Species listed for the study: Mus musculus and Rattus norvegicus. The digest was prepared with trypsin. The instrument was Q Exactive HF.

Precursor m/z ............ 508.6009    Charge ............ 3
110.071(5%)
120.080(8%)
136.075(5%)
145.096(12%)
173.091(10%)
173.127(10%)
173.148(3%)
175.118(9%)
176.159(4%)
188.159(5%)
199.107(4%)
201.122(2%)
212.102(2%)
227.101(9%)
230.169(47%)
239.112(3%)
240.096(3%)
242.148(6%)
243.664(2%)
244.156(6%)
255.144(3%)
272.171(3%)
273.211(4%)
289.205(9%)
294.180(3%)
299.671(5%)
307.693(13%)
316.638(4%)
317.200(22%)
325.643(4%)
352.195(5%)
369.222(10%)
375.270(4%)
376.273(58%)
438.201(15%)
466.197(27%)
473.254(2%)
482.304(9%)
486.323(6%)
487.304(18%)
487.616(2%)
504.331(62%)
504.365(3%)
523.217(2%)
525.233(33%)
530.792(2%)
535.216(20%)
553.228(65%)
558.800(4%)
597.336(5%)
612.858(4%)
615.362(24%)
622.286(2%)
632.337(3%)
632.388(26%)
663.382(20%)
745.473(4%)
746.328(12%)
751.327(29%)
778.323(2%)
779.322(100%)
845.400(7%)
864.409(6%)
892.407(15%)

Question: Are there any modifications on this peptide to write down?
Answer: Yes, the peptide is modified: a TMT 6/10/11-plex tag on the N-terminus, methylthio (MMTS) blocking on C2 and a TMT 6/10/11-plex tag on K9.

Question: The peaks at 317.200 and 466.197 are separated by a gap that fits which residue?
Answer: gap=148.997; residue=cysteine (C) with methylthio (MMTS) blocking; residue mass=148.997

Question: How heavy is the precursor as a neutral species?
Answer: (m/z − 1.00728) × 3 = 1522.781 Da.

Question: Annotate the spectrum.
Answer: 376.273: y1; 504.331: y2; 632.388: y3; 745.473: y4; 317.200: b1; 466.197: b2; 553.228: b3; 779.322: b5; 892.407: b6; 486.323: y2-H2O; 487.304: y2-NH3; 244.156: y2-NH3²⁺; 615.362: y3-NH3; 535.216: b3-H2O; 289.205: a1; 438.201: a2; 525.233: a3; 751.327: a5; 864.409: a6; 199.107: int(PE-CO); 227.101: int(PE); 242.148: int(LQ); 230.169: whole tag

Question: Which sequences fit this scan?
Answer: [+229.1629]-SC[+45.9877]SPELQQK[+229.1629]
Est. probability: 99%

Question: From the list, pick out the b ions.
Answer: b1, b2, b3, b5 and b6.

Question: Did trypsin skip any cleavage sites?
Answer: No, none.

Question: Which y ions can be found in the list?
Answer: y1, y2, y3 and y4.